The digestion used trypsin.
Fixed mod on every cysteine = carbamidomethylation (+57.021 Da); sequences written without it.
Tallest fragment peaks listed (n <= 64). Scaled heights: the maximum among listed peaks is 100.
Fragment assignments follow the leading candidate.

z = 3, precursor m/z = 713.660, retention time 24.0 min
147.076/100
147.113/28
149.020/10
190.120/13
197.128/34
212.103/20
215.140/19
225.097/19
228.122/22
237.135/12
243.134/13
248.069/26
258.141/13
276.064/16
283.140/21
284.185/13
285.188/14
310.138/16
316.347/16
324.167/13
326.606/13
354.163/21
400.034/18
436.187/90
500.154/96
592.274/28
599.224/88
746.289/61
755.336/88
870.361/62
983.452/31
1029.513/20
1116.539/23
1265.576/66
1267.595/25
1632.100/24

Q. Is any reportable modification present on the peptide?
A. No, none.

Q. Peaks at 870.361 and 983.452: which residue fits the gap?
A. It works out to 113.091, which fits leucine or isoleucine (L/I) (residue mass 113.084).

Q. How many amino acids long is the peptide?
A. The peptide is 18 residues long.

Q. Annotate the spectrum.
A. 147.113 [y1 +K], 436.187 [y3 +CE], 592.274 [y5 +GV], 755.336 [y6 +Y], 870.361 [y7 +D], 983.452 [y8 +L], 1265.576 [y11 +PNA], 276.064 [b2 +DC], 500.154 [b4 +SH], 599.224 [b5 +V], 746.289 [b6 +F], 258.141 [y2-H2O], 248.069 [a2], 212.103 [int PN], 225.097 [int SH], 237.135 [int HV], 283.140 [int PNA], 324.167 [int SHV]

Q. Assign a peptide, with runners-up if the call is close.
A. DCSHVFKPNALDYGVCEK
P(correct): 99%

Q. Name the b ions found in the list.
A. b2, b4, b5 and b6.

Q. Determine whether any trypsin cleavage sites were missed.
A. There are none.